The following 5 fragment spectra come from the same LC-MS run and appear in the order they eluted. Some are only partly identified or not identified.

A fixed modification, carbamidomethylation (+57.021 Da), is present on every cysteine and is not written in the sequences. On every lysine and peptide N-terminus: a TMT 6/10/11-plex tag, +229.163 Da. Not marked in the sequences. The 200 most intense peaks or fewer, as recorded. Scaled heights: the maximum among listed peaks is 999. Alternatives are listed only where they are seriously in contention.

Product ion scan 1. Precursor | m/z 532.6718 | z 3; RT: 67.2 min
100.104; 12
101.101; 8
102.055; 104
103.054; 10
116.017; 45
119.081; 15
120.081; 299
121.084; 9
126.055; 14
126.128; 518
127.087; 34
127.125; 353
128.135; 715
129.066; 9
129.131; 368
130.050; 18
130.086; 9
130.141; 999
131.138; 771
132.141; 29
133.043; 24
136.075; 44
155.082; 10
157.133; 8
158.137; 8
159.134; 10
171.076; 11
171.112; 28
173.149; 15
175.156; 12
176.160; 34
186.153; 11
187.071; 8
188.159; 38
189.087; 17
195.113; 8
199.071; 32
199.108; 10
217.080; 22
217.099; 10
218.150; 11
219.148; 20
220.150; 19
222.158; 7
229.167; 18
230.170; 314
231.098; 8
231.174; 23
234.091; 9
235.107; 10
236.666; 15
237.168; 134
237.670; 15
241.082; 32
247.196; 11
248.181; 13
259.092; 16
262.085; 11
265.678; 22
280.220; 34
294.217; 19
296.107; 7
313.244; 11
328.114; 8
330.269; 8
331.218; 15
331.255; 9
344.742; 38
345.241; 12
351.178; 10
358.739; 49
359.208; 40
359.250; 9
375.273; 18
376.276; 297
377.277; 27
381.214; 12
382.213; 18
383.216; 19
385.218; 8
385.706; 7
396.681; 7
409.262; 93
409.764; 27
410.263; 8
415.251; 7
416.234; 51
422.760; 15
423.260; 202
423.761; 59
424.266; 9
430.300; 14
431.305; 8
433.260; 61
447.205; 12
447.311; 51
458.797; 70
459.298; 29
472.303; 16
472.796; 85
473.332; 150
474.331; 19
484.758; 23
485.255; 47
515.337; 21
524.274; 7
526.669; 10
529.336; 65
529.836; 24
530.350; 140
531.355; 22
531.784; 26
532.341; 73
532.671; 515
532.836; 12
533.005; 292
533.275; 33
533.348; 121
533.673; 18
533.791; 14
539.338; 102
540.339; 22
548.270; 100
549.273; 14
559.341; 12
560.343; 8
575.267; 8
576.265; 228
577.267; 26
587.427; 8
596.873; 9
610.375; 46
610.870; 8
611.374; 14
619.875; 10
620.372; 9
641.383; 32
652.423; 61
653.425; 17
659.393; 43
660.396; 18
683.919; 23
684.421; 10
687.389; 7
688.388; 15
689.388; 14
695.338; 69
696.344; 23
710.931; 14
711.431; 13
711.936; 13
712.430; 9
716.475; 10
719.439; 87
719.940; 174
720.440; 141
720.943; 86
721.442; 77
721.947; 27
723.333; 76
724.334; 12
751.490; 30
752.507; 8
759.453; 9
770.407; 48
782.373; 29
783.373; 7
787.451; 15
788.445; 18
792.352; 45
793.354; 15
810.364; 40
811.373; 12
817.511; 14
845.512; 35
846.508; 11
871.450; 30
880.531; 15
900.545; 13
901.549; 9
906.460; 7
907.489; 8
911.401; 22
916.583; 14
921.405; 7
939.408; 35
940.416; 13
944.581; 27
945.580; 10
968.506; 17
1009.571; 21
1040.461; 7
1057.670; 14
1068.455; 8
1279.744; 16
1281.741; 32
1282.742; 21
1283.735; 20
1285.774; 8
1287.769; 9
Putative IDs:
1. KEEVIYK (confidence 99%)
PTMs: only the fixed ones
Precursor error: +2.1 ppm
What each peak is:
| m/z | ion |
|---|---|
| 102.055 | immonium E |
| 126.128 | tag reporter |
| 127.125 | tag reporter |
| 128.135 | tag reporter |
| 129.131 | tag reporter |
| 130.141 | tag reporter |
| 131.138 | tag reporter |
| 132.141 | tag reporter 13C |
| 136.075 | immonium Y |
| 230.170 | whole tag |
| 231.174 | whole tag 13C |
| 294.217 | b1 2+ |
| 358.739 | b2 2+ |
| 359.250 | y1-NH3 |
| 376.276 | y1 |
| 377.277 | y1 13C |
| 423.260 | b3 2+ |
| 423.761 | b3 2+ 13C |
| 424.266 | b3 2+ 13C2 |
| 472.796 | b4 2+ |
| 526.669 | precursor-H2O 3+ |
| 529.336 | b5 2+ |
| 529.836 | b5 2+ 13C |
| 532.671 | precursor 3+ |
| 533.005 | precursor 3+ 13C |
| 539.338 | y2 |
| 540.339 | y2 13C |
| 587.427 | b1 |
| 652.423 | y3 |
| 653.425 | y3 13C |
| 716.475 | b2 |
| 751.490 | y4 |
| 817.511 | a3 |
| 845.512 | b3 |
| 846.508 | b3 13C |
| 880.531 | y5 |
| 916.583 | a4 |
| 944.581 | b4 |
| 945.580 | b4 13C |
| 1009.571 | y6 |
| 1057.670 | b5 |
Looks chimeric with: EGCFSEEGPK (3+), giving b2 416.234, y2 473.332, y3 530.350, b3 576.265, y4 659.393, b4 723.333, b5 810.364, b6 939.408, b7 1068.455

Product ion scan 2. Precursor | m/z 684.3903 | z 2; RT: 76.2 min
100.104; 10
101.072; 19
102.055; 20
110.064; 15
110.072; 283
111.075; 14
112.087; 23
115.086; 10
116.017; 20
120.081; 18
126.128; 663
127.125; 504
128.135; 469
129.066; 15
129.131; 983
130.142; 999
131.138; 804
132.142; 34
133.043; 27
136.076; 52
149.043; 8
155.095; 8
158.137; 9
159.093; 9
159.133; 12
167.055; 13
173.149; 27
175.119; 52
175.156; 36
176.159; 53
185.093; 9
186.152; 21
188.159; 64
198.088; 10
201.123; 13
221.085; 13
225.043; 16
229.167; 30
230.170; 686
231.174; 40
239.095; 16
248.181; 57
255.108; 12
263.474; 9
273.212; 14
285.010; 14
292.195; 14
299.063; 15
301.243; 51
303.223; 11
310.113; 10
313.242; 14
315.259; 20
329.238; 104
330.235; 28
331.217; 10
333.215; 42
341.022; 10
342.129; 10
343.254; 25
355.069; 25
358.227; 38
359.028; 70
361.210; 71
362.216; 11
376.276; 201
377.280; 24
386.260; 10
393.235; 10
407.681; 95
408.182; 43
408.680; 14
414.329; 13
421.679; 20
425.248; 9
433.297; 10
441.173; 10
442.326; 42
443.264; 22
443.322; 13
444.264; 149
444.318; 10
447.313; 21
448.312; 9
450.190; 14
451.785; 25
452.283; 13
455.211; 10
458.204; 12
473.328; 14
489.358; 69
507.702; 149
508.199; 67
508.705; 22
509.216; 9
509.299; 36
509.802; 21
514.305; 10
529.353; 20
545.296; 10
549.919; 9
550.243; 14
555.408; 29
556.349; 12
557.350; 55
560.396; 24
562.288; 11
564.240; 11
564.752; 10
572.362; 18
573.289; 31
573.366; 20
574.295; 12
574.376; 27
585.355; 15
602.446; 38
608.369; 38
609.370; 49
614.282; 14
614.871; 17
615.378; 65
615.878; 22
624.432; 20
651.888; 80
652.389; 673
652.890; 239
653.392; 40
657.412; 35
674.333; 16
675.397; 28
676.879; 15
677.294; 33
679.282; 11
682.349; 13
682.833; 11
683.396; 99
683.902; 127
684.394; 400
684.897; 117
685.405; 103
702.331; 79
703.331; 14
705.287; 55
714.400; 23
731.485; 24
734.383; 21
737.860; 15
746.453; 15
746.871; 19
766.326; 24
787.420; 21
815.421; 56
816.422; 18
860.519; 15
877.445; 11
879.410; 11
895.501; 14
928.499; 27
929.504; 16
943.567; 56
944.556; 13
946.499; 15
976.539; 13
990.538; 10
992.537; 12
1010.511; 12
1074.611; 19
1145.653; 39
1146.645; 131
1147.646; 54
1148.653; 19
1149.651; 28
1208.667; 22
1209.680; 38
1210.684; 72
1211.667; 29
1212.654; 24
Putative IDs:
1. MM[Oxidation]EEIIK (confidence 85%)
PTMs: oxidation on M2
Precursor error: +4.0 ppm
Protein match: Fibrinogen gamma chain (FGG, A0A8P0TNR1)
Protein positions: 115-121
What each peak is:
| m/z | ion |
|---|---|
| 102.055 | immonium E |
| 126.128 | tag reporter |
| 127.125 | tag reporter |
| 128.135 | tag reporter |
| 129.131 | tag reporter |
| 130.142 | tag reporter |
| 131.138 | tag reporter |
| 132.142 | tag reporter 13C |
| 230.170 | whole tag |
| 231.174 | whole tag 13C |
| 333.215 | a1 |
| 361.210 | b1 |
| 362.216 | b1 13C |
| 376.276 | y1 |
| 377.280 | y1 13C |
| 489.358 | y2 |
| 573.289 | b3-CH4SO |
| 574.295 | b3-CH4SO 13C |
| 602.446 | y3 |
| 652.389 | precursor-CH4SO 2+ |
| 652.890 | precursor-CH4SO 2+ 13C |
| 653.392 | precursor-CH4SO 2+ 13C2 |
| 702.331 | b4-CH4SO |
| 703.331 | b4-CH4SO 13C |
| 731.485 | y4 |
| 766.326 | b4 |
| 815.421 | b5-CH4SO |
| 816.422 | b5-CH4SO 13C |
| 860.519 | y5 |
| 879.410 | b5 |
| 928.499 | b6-CH4SO |
| 929.504 | b6-CH4SO 13C |
| 943.567 | y6-CH4SO |
| 990.538 | y6-NH3 |

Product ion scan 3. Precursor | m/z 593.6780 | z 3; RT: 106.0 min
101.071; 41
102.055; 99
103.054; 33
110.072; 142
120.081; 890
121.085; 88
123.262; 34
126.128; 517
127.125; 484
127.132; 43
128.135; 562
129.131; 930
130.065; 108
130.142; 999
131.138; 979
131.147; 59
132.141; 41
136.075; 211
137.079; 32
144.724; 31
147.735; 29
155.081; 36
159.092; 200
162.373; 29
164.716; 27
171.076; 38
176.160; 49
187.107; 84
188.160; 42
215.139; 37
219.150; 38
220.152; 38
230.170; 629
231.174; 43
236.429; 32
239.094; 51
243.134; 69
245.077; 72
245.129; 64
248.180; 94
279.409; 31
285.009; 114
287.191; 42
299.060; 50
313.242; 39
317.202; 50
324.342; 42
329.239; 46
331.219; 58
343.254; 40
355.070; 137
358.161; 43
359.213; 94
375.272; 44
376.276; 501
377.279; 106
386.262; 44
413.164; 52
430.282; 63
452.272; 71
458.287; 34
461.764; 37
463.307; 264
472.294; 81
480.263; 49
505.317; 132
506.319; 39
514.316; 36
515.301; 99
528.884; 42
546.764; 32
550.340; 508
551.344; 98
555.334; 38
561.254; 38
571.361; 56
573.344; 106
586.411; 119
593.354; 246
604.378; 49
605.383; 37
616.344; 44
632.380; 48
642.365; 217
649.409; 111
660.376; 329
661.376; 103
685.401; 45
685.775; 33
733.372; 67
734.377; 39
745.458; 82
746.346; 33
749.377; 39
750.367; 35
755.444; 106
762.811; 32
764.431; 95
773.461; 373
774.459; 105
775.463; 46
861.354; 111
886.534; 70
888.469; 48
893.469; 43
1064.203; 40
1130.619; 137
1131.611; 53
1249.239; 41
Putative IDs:
1. ELTSLLEDVSSK (confidence 99%)
PTMs: only the fixed ones
Precursor error: +2.4 ppm
Protein match: Afamin (AFM, A0A8I3NCZ8)
Protein positions: 254-265
What each peak is:
| m/z | ion |
|---|---|
| 102.055 | immonium E |
| 126.128 | tag reporter |
| 127.125 | tag reporter |
| 127.132 | tag reporter |
| 128.135 | tag reporter |
| 129.131 | tag reporter |
| 130.142 | tag reporter |
| 131.138 | tag reporter |
| 131.147 | tag reporter |
| 132.141 | tag reporter 13C |
| 230.170 | whole tag |
| 231.174 | whole tag 13C |
| 331.219 | a1 |
| 358.161 | int. LED |
| 359.213 | b1 |
| 376.276 | y1 |
| 377.279 | y1 13C |
| 463.307 | y2 |
| 472.294 | b2 |
| 550.340 | y3 |
| 551.344 | y3 13C |
| 555.334 | b3-H2O |
| 573.344 | b3 |
| 632.380 | y4-NH3 |
| 642.365 | b4-H2O |
| 649.409 | y4 |
| 660.376 | b4 |
| 661.376 | b4 13C |
| 755.444 | b5-H2O |
| 764.431 | y5 |
| 773.461 | b5 |
| 774.459 | b5 13C |
| 775.463 | b5 13C2 |
| 886.534 | b6 |
| 893.469 | y6 |
| 1130.619 | b8 |

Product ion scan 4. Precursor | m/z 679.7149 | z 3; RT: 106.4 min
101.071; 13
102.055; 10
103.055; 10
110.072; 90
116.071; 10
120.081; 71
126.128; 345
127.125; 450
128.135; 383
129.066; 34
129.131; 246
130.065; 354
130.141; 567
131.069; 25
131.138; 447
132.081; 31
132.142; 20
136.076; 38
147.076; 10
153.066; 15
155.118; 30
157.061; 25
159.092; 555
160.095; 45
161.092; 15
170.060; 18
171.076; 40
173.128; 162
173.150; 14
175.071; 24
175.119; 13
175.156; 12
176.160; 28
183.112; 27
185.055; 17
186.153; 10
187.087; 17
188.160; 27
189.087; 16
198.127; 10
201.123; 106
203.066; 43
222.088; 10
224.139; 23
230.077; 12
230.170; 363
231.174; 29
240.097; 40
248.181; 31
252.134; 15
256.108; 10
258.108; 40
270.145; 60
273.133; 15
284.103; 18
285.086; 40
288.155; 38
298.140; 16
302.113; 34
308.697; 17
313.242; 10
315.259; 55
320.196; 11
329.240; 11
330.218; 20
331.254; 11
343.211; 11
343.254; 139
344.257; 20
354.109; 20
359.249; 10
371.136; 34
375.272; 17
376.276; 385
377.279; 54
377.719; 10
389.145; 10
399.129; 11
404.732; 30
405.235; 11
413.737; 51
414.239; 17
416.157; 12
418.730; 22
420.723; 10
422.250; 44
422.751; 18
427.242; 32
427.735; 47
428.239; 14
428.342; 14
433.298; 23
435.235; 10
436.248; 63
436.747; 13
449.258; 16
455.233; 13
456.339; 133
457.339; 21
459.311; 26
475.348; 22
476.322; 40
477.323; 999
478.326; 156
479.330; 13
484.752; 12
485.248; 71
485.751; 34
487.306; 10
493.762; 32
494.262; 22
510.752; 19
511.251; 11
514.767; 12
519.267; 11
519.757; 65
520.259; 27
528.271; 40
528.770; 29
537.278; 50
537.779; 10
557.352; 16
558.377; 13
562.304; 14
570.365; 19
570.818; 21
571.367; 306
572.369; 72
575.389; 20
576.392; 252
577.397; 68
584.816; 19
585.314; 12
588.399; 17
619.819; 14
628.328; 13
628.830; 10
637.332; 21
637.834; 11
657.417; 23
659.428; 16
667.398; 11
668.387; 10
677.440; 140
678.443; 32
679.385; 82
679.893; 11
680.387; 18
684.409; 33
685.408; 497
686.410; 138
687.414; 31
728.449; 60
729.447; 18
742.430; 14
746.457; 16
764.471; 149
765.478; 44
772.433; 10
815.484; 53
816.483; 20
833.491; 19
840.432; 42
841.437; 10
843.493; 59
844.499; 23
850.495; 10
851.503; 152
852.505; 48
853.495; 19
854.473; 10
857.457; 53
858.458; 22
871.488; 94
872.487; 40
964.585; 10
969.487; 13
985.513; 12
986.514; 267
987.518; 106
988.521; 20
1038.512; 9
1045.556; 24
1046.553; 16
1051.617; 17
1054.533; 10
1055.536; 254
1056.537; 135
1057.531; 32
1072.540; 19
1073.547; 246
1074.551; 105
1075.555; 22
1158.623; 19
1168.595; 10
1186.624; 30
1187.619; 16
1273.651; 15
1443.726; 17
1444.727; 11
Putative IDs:
1. LLDNWDSLSSTVTK (confidence 99%)
PTMs: only the fixed ones
Precursor error: +1.6 ppm
Protein match: Apolipoprotein A-I (APOA1, P02648)
Protein positions: 69-82
What each peak is:
| m/z | ion |
|---|---|
| 126.128 | tag reporter |
| 127.125 | tag reporter |
| 128.135 | tag reporter |
| 129.131 | tag reporter |
| 130.141 | tag reporter |
| 131.138 | tag reporter |
| 132.142 | tag reporter 13C |
| 147.076 | int. SS-CO |
| 157.061 | int. SS-H2O |
| 159.092 | immonium W |
| 160.095 | immonium W 13C |
| 161.092 | int. ST-CO |
| 171.076 | int. ST-H2O |
| 173.128 | int. SL-CO |
| 175.071 | int. SS |
| 183.112 | int. SL-H2O |
| 185.055 | int. DS-H2O |
| 189.087 | int. ST |
| 201.123 | int. SL |
| 203.066 | int. DS |
| 230.077 | int. DN |
| 230.170 | whole tag |
| 231.174 | whole tag 13C |
| 270.145 | int. SLS-H2O |
| 288.155 | int. SLS |
| 302.113 | int. WD |
| 315.259 | a1 |
| 330.218 | y4-H2O 2+ |
| 343.254 | b1 |
| 344.257 | b1 13C |
| 359.249 | y1-NH3 |
| 371.136 | int. WDS-H2O |
| 376.276 | y1 |
| 377.279 | y1 13C |
| 389.145 | int. WDS |
| 416.157 | int. DNW |
| 428.342 | a2 |
| 456.339 | b2 |
| 457.339 | b2 13C |
| 459.311 | y2-H2O |
| 477.323 | y2 |
| 478.326 | y2 13C |
| 479.330 | y2 13C2 |
| 558.377 | y3-H2O |
| 571.367 | b3 |
| 572.369 | b3 13C |
| 576.392 | y3 |
| 577.397 | y3 13C |
| 657.417 | a4 |
| 659.428 | y4-H2O |
| 667.398 | b4-H2O |
| 668.387 | b4-NH3 |
| 677.440 | y4 |
| 678.443 | y4 13C |
| 685.408 | b4 |
| 686.410 | b4 13C |
| 687.414 | b4 13C2 |
| 746.457 | y5-H2O |
| 764.471 | y5 |
| 765.478 | y5 13C |
| 833.491 | y6-H2O |
| 843.493 | a5 |
| 844.499 | a5 13C |
| 851.503 | y6 |
| 852.505 | y6 13C |
| 871.488 | b5 |
| 872.487 | b5 13C |
| 964.585 | y7 |
| 969.487 | b6-NH3 |
| 986.514 | b6 |
| 987.518 | b6 13C |
| 988.521 | b6 13C2 |
| 1045.556 | a7 |
| 1046.553 | a7 13C |
| 1051.617 | y8 |
| 1055.536 | b7-H2O |
| 1056.537 | b7-H2O 13C |
| 1057.531 | b7-H2O 13C2 |
| 1073.547 | b7 |
| 1074.551 | b7 13C |
| 1075.555 | b7 13C2 |
| 1186.624 | b8 |
| 1187.619 | b8 13C |
| 1273.651 | b9 |
| 1443.726 | b11-H2O |
| 1444.727 | b11-H2O 13C |

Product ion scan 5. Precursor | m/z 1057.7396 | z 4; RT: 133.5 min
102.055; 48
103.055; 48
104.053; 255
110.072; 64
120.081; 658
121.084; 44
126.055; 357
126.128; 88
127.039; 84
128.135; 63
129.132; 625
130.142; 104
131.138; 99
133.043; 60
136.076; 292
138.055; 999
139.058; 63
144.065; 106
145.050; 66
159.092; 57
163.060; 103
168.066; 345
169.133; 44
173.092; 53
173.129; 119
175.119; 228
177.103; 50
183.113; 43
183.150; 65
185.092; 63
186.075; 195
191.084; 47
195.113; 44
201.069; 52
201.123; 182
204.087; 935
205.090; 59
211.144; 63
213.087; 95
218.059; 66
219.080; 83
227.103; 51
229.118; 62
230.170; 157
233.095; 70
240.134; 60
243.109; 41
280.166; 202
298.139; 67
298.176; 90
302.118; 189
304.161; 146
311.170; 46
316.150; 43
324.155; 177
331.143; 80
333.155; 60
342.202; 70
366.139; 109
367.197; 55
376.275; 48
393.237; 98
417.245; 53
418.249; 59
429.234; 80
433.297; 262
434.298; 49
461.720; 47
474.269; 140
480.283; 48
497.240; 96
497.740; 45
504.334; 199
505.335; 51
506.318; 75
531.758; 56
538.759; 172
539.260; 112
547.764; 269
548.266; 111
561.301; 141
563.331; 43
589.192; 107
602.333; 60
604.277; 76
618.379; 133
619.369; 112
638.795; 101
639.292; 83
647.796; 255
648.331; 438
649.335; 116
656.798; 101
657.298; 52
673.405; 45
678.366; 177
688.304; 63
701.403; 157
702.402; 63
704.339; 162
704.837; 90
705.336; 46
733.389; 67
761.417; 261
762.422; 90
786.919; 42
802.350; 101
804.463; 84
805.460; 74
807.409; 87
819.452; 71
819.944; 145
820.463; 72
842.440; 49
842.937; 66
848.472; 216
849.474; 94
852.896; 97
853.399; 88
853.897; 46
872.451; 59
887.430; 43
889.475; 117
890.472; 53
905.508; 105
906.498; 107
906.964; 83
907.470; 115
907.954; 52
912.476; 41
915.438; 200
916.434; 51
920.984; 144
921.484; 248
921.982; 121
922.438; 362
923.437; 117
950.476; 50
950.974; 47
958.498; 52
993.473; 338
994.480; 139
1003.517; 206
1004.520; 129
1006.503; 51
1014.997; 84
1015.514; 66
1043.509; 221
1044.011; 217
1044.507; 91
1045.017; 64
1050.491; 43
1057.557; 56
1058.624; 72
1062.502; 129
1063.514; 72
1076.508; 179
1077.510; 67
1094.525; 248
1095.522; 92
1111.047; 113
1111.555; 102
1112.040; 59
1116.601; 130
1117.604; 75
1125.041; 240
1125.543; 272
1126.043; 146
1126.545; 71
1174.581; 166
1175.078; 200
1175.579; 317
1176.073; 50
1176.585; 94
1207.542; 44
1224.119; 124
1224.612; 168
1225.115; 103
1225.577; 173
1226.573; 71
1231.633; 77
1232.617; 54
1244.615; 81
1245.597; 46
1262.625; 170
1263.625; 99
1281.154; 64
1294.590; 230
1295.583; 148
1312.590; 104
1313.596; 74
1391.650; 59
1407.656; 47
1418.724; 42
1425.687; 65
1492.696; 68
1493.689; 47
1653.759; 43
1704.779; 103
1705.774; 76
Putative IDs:
1. YLGDEDATMSILDISMM[Oxidation]TGFSPDTCDLNQLSSGIER (confidence 50%)
2. YLGDEDATMSILDISM[Oxidation]MTGFSPDTCDLNQLSSGIER (confidence 50%)
Positional isomers that this scan does not fully resolve.
Protein match: Complement C3 (C3, A0A8C0NYP3)
Protein positions: 1442-1477
What each peak is (first sequence):
| m/z | ion |
|---|---|
| 102.055 | immonium E |
| 104.053 | immonium M |
| 120.081 | immonium F |
| 121.084 | immonium F 13C |
| 126.128 | tag reporter |
| 128.135 | tag reporter |
| 129.132 | tag reporter |
| 130.142 | tag reporter |
| 131.138 | tag reporter |
| 133.043 | immonium C(cam) |
| 136.076 | immonium Y |
| 175.119 | y1 |
| 230.170 | whole tag |
| 298.139 | int. DIS-H2O |
| 304.161 | y2 |
| 316.150 | int. DIS |
| 342.202 | int. ILD |
| 393.237 | b1 |
| 417.245 | y3 |
| 429.234 | int. SILD |
| 474.269 | y4 |
| 506.318 | b2 |
| 561.301 | y5 |
| 589.192 | int. PDTCD |
| 648.331 | y6 |
| 649.335 | y6 13C |
| 678.366 | b4 |
| 761.417 | y7 |
| 762.422 | y7 13C |
| 807.409 | b5 |
| 852.896 | y15 2+ |
| 853.399 | y15 2+ 13C |
| 853.897 | y15 2+ 13C2 |
| 872.451 | y8-NH3 |
| 889.475 | y8 |
| 890.472 | y8 13C |
| 922.438 | b6 |
| 923.437 | b6 13C |
| 993.473 | b7 |
| 994.480 | b7 13C |
| 1003.517 | y9 |
| 1004.520 | y9 13C |
| 1076.508 | b8-H2O |
| 1077.510 | b8-H2O 13C |
| 1094.525 | b8 |
| 1095.522 | b8 13C |
| 1116.601 | y10 |
| 1117.604 | y10 13C |
| 1207.542 | b9-H2O |
| 1231.633 | y11 |
| 1294.590 | b10-H2O |
| 1295.583 | b10-H2O 13C |
| 1312.590 | b10 |
| 1313.596 | b10 13C |
| 1391.650 | y12 |
| 1407.656 | b11-H2O |
| 1425.687 | b11 |
| 1492.696 | y13 |
| 1493.689 | y13 13C |
| 1704.779 | y15 |
| 1705.774 | y15 13C |

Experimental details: Species sampled: Canis lupus familiaris. The digesting enzyme was trypsin. Mass spectrometer: Q Exactive Plus.